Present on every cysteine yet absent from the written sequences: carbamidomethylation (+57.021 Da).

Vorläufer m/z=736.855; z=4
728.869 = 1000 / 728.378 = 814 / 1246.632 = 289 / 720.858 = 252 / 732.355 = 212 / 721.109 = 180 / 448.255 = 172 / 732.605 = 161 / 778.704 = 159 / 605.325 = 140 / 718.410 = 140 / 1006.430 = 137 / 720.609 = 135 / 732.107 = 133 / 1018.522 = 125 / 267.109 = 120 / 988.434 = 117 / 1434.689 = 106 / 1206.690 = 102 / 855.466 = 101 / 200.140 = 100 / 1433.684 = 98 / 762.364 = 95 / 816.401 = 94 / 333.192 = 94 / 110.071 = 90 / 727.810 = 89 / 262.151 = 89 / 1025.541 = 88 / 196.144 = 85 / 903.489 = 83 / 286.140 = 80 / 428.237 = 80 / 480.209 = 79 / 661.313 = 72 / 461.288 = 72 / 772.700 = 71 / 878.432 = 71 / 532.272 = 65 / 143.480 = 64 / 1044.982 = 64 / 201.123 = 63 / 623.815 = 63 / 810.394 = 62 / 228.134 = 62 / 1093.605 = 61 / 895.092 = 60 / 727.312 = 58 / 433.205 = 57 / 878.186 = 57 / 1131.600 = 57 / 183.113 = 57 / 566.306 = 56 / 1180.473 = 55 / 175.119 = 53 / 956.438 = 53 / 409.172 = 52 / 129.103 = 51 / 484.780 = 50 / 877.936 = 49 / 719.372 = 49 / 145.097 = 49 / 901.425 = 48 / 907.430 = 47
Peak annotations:
- precursor-CH4SO^4, 720.858
- precursor-H2O^4, 732.355
- precursor-CH4SO^4+i, 721.109
- precursor-NH3^4, 732.605
- y21^3, 778.704
- y5, 605.325
- y6, 718.410
- y7, 855.466
- y22^3, 816.401
- H immonium, 110.071
- y2, 262.151
- y7^2, 428.237
- b5-H2O, 480.209
- y15^2, 878.432
- b25^3, 895.092
- y1, 175.119
- b4-H2O, 409.172
- y8^2, 484.780
- y25^3, 907.430
Candidate sequences: {"(pyro)-QIDSALSSGTVM(ox)RDSNGEEIHLTLESR": "very likely"}
Mods: cyclisation to pyroglutamate on the N-terminus and oxidation on M12
Theoretical neutral mass: 2943.3880 Da
Explained intensity: 28%
Organism: Caenorhabditis elegans
Measured neutral mass: 2943.391 Da
Residues the ladder does not order: Q1-I2, D3-A5, S7-M12, R13-E19, T23-E25

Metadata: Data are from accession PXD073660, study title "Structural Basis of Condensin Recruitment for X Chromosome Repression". The origin of the sample is Caenorhabditis elegans. The sample: treatment: BS3 cross-linking; dose: 0.5 mM BS3; extract: in-gel trypsin digest of cross-linked bands. Proteolysis was carried out with trypsin. Acquisition was done on Orbitrap Ascend.